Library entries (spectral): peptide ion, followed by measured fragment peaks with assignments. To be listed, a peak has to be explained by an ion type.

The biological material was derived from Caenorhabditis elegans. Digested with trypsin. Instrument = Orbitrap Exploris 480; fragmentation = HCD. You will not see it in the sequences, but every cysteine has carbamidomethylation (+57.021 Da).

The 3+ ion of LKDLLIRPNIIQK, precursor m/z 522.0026
129.10 : 100.00 (y1-H2O)
130.09 : 7.93 (y1-NH3)
147.11 : 12.16 (y1)
201.12 : 2.84 (int(DL-CO))
225.16 : 2.22 (b2-NH3)
229.12 : 3.02 (int(DL))
242.18 : 7.27 (b2)
244.13 : 1.95 (int(KD))
257.16 : 6.90 (y2-H2O)
258.14 : 9.42 (y2-NH3)
275.17 : 7.29 (y2)
342.20 : 1.84 (int(DLL))
357.21 : 4.12 (b3)
388.26 : 2.18 (y3)
484.31 : 11.11 (y4-NH3)
491.31 : 5.45 (y8++)
532.33 : 3.71 (b9++)
539.34 : 1.45 (y9-NH3++)
547.86 : 8.28 (y9++)
583.39 : 1.53 (b5)
588.87 : 6.05 (b10++)
604.40 : 11.43 (y10++)
645.41 : 1.54 (b11++)
652.90 : 1.89 (y11-H2O++)
653.40 : 4.88 (y11-NH3++)
661.91 : 55.81 (y11++)
712.43 : 2.30 (y6)
717.45 : 2.13 (y12-NH3++)
725.96 : 18.71 (y12++)
868.53 : 2.23 (y7)
981.62 : 2.41 (y8)
1063.65 : 1.74 (b9)
1176.73 : 8.67 (b10)
Estimated confidence: firm, 99%

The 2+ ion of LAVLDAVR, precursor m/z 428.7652
143.12 : 7.17 (int(AV-CO))
157.13 : 57.62 (a2)
171.11 : 5.14 (int(AV))
175.12 : 14.56 (y1)
185.13 : 68.80 (b2)
185.16 : 23.93 (int(VL-CO))
201.12 : 4.29 (int(LD-CO))
213.16 : 22.33 (int(VL))
229.12 : 4.11 (int(LD))
257.16 : 3.46 (y2-NH3)
274.19 : 2.92 (y2)
284.19 : 13.67 (b3)
328.19 : 31.74 (int(VLD))
345.22 : 28.30 (y3)
460.25 : 53.32 (y4)
573.33 : 87.06 (y5)
672.40 : 100.00 (y6)
743.44 : 56.40 (y7)
Estimated confidence: firm, 99%